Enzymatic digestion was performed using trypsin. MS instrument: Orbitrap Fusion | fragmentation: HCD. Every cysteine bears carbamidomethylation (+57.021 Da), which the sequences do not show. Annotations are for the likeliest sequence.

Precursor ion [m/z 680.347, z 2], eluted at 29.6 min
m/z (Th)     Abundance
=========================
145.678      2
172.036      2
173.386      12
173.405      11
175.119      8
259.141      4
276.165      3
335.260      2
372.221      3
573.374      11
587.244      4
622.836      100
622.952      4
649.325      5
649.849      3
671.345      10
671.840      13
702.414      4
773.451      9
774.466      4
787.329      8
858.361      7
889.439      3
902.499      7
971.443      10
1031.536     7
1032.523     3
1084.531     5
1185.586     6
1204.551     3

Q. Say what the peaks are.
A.
175.119 y1
276.165 y2
573.374 y5
702.414 y6
773.451 y7
902.499 y8
1031.536 y9
622.836 y11^2
587.244 b5
787.329 b7
858.361 b8
971.443 b9
1084.531 b10
1185.586 b11
259.141 y2-17
372.221 y3-17
671.345 prec-18^2
671.840 prec-17^2

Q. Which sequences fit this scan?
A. DGREEAEALLTR
Match confidence: secure

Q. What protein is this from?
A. Benzoyl-CoA oxygenase component B (boxB, A0A0D8FYF5), residues 170 to 181.